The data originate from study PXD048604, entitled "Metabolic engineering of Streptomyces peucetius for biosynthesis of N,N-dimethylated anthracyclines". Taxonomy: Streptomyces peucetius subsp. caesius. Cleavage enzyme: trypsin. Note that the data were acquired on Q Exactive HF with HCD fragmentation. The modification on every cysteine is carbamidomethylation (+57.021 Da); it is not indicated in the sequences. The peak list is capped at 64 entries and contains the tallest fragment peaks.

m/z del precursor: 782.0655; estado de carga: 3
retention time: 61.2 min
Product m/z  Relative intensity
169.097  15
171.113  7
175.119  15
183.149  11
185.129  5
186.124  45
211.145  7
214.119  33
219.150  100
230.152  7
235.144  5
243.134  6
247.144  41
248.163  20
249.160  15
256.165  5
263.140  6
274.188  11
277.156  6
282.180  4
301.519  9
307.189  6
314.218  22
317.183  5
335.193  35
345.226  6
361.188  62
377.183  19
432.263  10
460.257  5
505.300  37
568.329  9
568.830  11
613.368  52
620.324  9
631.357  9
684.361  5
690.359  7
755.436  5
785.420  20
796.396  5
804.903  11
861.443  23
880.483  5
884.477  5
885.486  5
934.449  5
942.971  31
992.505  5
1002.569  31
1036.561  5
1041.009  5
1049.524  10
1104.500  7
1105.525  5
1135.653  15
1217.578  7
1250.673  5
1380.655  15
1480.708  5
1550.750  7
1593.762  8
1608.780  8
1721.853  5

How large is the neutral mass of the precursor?
2343.175 Da = 3 × (m/z − 1.00728).

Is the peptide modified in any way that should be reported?
No modifications to list.

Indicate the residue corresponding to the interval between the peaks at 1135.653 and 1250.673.
Difference 115.020, in line with aspartate (D) (residue mass 115.027).

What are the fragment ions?
248.16: y2 | 335.19: y3 | 505.30: y5 | 620.32: y6 | 880.48: y8 | 1036.56: y9 | 1135.65: y10 | 568.33: y10 2+ | 1250.67: y11 | 690.36: y12 2+ | 1608.78: y14 | 804.90: y14 2+ | 1721.85: y15 | 861.44: y15 2+ | 942.97: y16 2+ | 992.51: y17 2+ | 1049.52: y18 2+ | 247.14: b2 | 361.19: b3 | 460.26: b4 | 230.15: y2-H2O | 317.18: y3-H2O | 796.40: y14-NH3 2+ | 934.45: y16-NH3 2+ | 1041.01: y18-NH3 2+ | 1593.76: b13-H2O | 219.15: a2 | 432.26: a4 | 171.11: internal-GI | 186.12: internal-VN-CO | 214.12: internal-VN | 235.14: internal-VY-CO | 249.16: internal-YL-CO | 263.14: internal-VY | 277.16: internal-YL | 377.18: internal-NVY | 568.83: y10 2+ isotope

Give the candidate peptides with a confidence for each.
{"FVNVYLNDEDVRFLDGISTK": "99%"}